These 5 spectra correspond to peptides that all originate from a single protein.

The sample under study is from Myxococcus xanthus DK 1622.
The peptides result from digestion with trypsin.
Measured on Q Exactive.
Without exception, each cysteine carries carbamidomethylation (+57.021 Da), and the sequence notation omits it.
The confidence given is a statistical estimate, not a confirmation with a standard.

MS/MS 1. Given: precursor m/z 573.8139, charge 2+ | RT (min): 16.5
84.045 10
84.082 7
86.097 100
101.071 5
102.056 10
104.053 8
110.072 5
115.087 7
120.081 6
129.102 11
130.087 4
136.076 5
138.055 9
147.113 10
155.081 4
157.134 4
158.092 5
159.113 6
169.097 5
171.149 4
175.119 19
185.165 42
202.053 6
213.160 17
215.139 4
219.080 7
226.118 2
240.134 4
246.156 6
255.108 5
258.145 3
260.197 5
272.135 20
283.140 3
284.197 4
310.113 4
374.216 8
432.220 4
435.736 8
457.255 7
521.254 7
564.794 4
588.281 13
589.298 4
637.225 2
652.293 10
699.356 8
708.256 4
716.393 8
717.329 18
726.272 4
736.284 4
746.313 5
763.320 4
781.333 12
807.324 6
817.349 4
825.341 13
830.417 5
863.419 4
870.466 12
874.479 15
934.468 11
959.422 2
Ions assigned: {"147.113": "y1+ +K", "260.197": "y2+ +L", "716.393": "y7+", "432.220": "y8++ +M[+15.9949]", "934.468": "y9+ +A", "213.160": "b2+ +LV", "284.197": "b3+ +A", "129.102": "y1-H2O+", "130.087": "y1-NH3+", "870.466": "y9-CH4SO+", "185.165": "a2+", "84.045": "E-H2O immonium", "84.082": "K-NH3 immonium", "86.097": "L/I immonium", "101.071": "Q immonium", "102.056": "E immonium", "104.053": "M immonium"}
What it could be:
1. LVAM[+15.9949]QGEAALK 0.98

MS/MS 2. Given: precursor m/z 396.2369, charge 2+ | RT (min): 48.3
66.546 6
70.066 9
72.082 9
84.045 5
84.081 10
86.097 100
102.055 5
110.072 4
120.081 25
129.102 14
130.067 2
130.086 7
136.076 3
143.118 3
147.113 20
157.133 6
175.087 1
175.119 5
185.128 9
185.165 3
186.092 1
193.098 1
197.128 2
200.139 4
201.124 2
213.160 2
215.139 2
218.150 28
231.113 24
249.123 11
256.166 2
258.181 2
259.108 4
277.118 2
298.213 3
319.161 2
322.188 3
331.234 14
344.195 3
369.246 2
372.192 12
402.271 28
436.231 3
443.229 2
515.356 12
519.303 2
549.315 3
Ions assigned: {"147.113": "y1+ +K", "218.150": "y2+ +A", "331.234": "y3+ +L", "402.271": "y4+ +A", "515.356": "y5+ +L", "258.181": "y5++", "277.118": "b2+ +EF", "129.102": "y1-H2O+", "130.086": "y1-NH3+", "200.139": "y2-H2O+", "201.124": "y2-NH3+", "259.108": "b2-H2O+", "372.192": "b3-H2O+", "443.229": "b4-H2O+", "102.055": "a1+", "249.123": "a2+", "157.133": "int(LA-CO)", "185.128": "int(LA)", "256.166": "int(ALA)", "298.213": "int(LAL)", "84.045": "E-H2O immonium", "84.081": "K-NH3 immonium", "86.097": "L/I immonium", "120.081": "F immonium"}
What it could be:
1. EFLALAK 0.99

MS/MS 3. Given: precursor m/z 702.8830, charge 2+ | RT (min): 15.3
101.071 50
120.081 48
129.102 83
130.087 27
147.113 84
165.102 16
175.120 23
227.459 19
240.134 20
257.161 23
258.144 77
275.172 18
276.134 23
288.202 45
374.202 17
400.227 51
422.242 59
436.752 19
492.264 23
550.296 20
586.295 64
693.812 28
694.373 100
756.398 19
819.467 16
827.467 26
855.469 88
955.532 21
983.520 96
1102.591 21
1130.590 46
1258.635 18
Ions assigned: {"147.113": "y1+ +K", "275.172": "y2+ +Q", "422.242": "y3+ +F", "550.296": "y4+ +Q", "819.467": "y7+ +IGV", "400.227": "b3+ +RKD", "586.295": "b5+ +AD", "756.398": "b7+ +IG", "855.469": "b8+ +V", "983.520": "b9+ +Q", "492.264": "b9++", "1130.590": "b10+ +F", "1258.635": "b11+ +Q", "129.102": "y1-H2O+", "130.087": "y1-NH3+", "257.161": "y2-H2O+", "258.144": "y2-NH3+", "827.467": "a8+", "955.532": "a9+", "1102.591": "a10+", "694.373": "precursor-NH3++", "276.134": "int(QF)", "101.071": "Q immonium", "120.081": "F immonium"}
What it could be:
1. RKDADIGVQFQK 0.99

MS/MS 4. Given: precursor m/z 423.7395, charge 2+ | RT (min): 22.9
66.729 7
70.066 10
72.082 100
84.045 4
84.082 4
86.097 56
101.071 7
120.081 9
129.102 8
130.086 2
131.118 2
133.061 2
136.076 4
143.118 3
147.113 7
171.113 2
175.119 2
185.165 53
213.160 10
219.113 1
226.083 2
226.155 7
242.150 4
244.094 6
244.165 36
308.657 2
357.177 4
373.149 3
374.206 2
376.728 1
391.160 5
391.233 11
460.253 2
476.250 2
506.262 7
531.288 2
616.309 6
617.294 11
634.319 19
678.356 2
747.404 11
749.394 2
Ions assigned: {"147.113": "y1+ +K", "244.165": "y2+ +P", "391.233": "y3+ +F", "506.262": "y4+ +D", "634.319": "y5+ +Q", "747.404": "y6+ +L", "374.206": "y6++", "213.160": "b2+ +VL", "129.102": "y1-H2O+", "130.086": "y1-NH3+", "226.155": "y2-H2O+", "616.309": "y5-H2O+", "617.294": "y5-NH3+", "308.657": "y5-H2O++", "185.165": "a2+", "242.150": "int(LQ)", "244.094": "int(QD)", "357.177": "int(LQD)", "391.160": "int(QDF)", "70.066": "P immonium", "72.082": "V immonium", "84.045": "Q-NH3 immonium", "84.082": "K-NH3 immonium", "86.097": "L/I immonium", "101.071": "Q immonium", "120.081": "F immonium"}
What it could be:
1. VLQDFPK 0.99
Another precursor seems to contribute: VAFAVGER, charge 2, m/z 424.73; its peaks: b2+ 171.113, y1+ 175.119, y4+ 460.253, y5+ 531.288, y6+ 678.356, y7+ 749.394

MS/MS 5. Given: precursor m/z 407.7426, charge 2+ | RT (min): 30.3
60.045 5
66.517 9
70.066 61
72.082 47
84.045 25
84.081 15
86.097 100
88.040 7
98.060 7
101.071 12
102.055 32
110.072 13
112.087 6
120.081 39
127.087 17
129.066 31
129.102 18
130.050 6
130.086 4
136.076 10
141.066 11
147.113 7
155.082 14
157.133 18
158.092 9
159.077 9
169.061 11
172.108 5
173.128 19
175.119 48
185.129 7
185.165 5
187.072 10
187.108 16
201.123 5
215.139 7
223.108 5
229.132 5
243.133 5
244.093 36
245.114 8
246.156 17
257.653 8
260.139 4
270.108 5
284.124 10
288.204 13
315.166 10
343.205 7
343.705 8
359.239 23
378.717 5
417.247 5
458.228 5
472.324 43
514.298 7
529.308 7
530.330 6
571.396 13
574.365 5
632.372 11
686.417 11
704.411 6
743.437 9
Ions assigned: {"175.119": "y1+ +R", "246.156": "y2+ +A", "359.239": "y3+ +L", "472.324": "y4+ +L", "571.396": "y5+ +V", "686.417": "y6+ +D", "743.437": "y7+ +G", "129.066": "b2+ +AG", "244.093": "b3+ +D", "158.092": "y1-NH3+", "229.132": "y2-NH3+", "101.071": "a2+", "157.133": "int(LA-CO)", "185.129": "int(LA)", "72.082": "V immonium", "86.097": "L/I immonium", "88.040": "D immonium", "112.087": "R-NH3 immonium"}
What it could be:
1. AGDVLLAR 0.99

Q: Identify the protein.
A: Tol-pal system protein YbgF (ygbF, Q1D227).

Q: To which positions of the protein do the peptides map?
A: RKDADIGVQFQK (120-131), LVAMQGEAALK (164-174), EFLALAK (193-199), AGDVLLAR (204-211), VLQDFPK (254-260).

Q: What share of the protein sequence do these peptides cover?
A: 14% (45 of 323 residues).